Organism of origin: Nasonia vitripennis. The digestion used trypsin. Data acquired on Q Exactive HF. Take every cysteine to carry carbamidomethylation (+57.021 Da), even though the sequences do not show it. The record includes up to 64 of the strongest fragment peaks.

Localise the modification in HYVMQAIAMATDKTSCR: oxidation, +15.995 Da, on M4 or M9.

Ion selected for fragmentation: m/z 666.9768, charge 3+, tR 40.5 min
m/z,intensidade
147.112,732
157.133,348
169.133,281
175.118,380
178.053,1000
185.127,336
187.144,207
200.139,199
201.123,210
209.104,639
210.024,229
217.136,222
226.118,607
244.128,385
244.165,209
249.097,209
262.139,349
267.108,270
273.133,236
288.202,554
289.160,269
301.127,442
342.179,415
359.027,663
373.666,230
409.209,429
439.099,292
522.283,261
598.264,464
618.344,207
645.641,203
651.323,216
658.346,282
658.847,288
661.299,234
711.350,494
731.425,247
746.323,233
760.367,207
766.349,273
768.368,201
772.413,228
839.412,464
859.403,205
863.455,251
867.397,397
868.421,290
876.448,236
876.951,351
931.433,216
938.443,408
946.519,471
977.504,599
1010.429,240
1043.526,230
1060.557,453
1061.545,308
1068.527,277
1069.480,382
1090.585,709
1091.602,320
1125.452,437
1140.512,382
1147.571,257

So it is M4: HYVM(ox)QAIAMATDKTSCR. Checked against b6 at 746.323, y9 at 1069.480 and y10 at 1140.512: M4 fits, no fit for M9.

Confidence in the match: firm, 99%
Ion assignments:
175.118 y1
651.323 y5
766.349 y6
867.397 y7
938.443 y8
1069.480 y9
1140.512 y10
931.433 y16++
301.127 b2
746.323 b6
373.666 b6++
859.403 b7
1068.527 b10-CH4SO
273.133 a2
645.641 precursor-CH4SO+++
661.299 precursor-NH3+++
Likely also present: DKLNNQVLFDK (2+), giving y1 147.112, b2 244.128, y2 262.139, y3 409.209, y7 863.455, y8 977.504, y9 1090.585